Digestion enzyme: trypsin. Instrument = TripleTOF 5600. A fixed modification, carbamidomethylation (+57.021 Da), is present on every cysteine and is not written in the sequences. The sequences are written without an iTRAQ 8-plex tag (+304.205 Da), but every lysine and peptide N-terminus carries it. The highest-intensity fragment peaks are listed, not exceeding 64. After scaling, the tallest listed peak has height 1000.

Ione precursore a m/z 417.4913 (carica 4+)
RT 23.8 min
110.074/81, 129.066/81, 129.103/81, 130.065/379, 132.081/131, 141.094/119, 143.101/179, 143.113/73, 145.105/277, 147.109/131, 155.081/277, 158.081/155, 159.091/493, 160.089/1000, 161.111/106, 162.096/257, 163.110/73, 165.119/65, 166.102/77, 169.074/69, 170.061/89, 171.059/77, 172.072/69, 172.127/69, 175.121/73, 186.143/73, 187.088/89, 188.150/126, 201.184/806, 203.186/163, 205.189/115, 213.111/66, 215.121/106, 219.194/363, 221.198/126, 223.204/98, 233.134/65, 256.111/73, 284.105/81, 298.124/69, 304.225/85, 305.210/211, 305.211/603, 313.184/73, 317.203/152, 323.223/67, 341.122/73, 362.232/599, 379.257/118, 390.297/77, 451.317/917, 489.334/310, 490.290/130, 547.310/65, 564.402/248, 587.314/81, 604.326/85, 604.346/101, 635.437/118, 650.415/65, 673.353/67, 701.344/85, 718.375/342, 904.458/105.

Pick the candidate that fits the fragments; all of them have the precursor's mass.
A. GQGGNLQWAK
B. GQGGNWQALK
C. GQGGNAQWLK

Pick B, GQGGNWQALK. b and y ions that find a matching peak: 6 for A, 9 for B and 7 for C.

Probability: 99%
Identified fragments: 159.09 -> imm(W) | 305.21 -> tag ion | 313.18 -> int(QAL) | 362.23 -> b1 | 451.32 -> y1 | 490.29 -> b2 | 547.31 -> b3 | 564.40 -> y2 | 587.31 -> b4-NH3 | 604.33 -> b4 | 635.44 -> y3 | 701.34 -> b5-NH3 | 718.38 -> b5 | 904.46 -> b6